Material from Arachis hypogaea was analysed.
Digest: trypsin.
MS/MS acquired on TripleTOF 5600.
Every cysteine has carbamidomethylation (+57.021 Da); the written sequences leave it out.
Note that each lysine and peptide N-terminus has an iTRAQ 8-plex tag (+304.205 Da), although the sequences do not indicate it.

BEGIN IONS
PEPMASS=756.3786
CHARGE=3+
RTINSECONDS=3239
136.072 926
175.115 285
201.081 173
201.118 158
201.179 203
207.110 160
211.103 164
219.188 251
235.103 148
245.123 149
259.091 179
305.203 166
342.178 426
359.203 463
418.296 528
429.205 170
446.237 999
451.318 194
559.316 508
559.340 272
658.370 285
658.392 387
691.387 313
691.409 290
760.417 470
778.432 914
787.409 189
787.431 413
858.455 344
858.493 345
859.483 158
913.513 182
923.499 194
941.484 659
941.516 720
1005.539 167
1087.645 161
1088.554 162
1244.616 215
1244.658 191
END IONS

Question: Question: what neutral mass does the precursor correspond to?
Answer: The neutral mass is 2266.114 Da, from (m/z − 1.00728) × 3.

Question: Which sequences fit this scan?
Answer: LGTDSYFSSFAEVLSPSR (99%)

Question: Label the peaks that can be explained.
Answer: 446.237 is y4 | 778.432 is b5 | 941.484 is b6 | 418.296 is b1 | 559.316 is y5 | 760.417 is b5-H2O | 359.203 is y3 | 342.178 is y3-NH3 | 787.431 is y7 | 658.392 is y6 | 858.455 is y8 | 691.387 is b4 | 1244.616 is b9-H2O | 429.205 is y4-NH3 | 1005.539 is y9 | 1088.554 is b7 | 245.123 is y2-NH3

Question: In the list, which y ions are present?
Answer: y3, y4, y5, y6, y7, y8 and y9.

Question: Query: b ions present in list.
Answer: b1, b4, b5, b6 and b7.